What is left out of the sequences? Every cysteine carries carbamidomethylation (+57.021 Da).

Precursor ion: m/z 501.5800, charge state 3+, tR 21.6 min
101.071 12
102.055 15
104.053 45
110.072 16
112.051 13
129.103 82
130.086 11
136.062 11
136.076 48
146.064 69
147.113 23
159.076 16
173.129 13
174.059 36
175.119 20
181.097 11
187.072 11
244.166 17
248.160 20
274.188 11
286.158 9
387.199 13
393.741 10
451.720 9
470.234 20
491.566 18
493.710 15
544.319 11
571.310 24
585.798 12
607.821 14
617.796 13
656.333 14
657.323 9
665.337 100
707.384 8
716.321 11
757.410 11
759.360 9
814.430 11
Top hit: (ac)-MDANSKDKPPETK
Confidence: 90%
Mods: acetylation on the N-terminus
Elemental formula: C62H103N17O24S
Mass error: +6.6 ppm
Protein: Cell division cycle-associated protein 2 (CDCA2, Q69YH5)
Location: 1-13
Neutral mass: 1501.718 Da
Fragment assignments: 102.06 (immonium E), 104.05 (immonium M), 129.10 (y1-H2O), 130.09 (y1-NH3), 146.06 (a1), 147.11 (y1), 159.08 (int DA-CO), 174.06 (b1), 187.07 (int DA), 248.16 (y2), 286.16 (y5^2+), 571.31 (y5), 607.82 (y11^2+), 656.33 (y12-H2O^2+), 665.34 (y12^2+), 814.43 (y7)

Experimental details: Origin (species): Homo sapiens. Sample details: strain: K562; material: nuclear fraction; extract: total protein; method: nanoLC-MS/MS Q Exactive Plus, data-dependent. Proteins were subjected to digestion with trypsin. Dissociation method: HCD.